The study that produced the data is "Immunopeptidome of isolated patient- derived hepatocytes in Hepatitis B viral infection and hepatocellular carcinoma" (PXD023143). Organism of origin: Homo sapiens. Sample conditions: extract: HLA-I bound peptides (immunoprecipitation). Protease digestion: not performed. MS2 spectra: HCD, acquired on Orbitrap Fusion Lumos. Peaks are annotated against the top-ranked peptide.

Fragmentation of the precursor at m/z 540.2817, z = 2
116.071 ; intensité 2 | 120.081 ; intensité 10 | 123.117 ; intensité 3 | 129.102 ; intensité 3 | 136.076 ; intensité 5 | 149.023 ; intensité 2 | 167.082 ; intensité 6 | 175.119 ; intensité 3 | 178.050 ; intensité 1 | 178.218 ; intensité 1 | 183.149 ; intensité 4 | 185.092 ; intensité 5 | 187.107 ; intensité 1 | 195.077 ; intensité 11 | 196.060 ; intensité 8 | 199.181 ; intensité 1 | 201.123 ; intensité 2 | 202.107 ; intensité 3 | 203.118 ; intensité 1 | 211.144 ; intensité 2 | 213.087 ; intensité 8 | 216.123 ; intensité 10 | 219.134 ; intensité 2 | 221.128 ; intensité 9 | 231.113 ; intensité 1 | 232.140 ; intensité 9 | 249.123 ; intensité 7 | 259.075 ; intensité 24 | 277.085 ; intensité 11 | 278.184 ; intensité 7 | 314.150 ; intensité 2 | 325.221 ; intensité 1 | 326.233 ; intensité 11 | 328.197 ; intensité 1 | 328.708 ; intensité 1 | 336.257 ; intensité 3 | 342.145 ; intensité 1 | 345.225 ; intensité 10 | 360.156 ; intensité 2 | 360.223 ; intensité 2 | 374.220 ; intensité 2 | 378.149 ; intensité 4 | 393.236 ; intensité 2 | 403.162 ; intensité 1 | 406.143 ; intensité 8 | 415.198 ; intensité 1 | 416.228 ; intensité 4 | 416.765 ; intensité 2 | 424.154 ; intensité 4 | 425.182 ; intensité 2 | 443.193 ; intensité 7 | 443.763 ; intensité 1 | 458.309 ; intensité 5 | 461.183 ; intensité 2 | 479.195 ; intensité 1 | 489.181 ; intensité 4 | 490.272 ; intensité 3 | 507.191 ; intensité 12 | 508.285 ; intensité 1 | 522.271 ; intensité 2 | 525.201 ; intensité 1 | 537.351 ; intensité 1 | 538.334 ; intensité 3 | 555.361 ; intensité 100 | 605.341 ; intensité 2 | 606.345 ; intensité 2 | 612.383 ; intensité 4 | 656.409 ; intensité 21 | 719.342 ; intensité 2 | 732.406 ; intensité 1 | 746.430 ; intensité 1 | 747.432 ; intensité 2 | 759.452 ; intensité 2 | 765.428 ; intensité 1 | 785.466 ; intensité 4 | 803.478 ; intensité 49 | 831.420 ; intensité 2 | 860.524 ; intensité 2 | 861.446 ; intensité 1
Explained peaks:
y1 +R: 175.119
y2 +G: 232.140
y3 +L: 345.225
y4 +I: 458.309
y5 +P: 555.361
y5++: 278.184
y6 +T: 656.409
y6++: 328.708
y7 +F: 803.478
b2 +EM(+15.99): 277.085
b3 +F: 424.154
b4 +T: 525.201
y3-NH3: 328.197
y5-NH3: 538.334
y7-H2O: 785.466
y7-H2O++: 393.236
b2-CH4SO: 213.087
b2-H2O: 259.075
b3-CH4SO: 360.156
b3-H2O: 406.143
b4-H2O: 507.191
precursor-CH4SO++: 508.285
int PI-CO: 183.149
int PI: 211.144
int FT-CO: 221.128
int FT-H2O: 231.113
int FT: 249.123
imm. F: 120.081
Top hit: EM(+15.99)FTPILGR
Conf.: 0.99
Elemental formula: C48H78N12O14S
Theoretical neutral mass: 1078.5481 Da
Share of listed intensity explained: 69%
Protein: Endoplasmic reticulum metallopeptidase 1 (ERMP1, Q7Z2K6)
Location: 604-612
Residues whose order the peaks leave open: E1-M2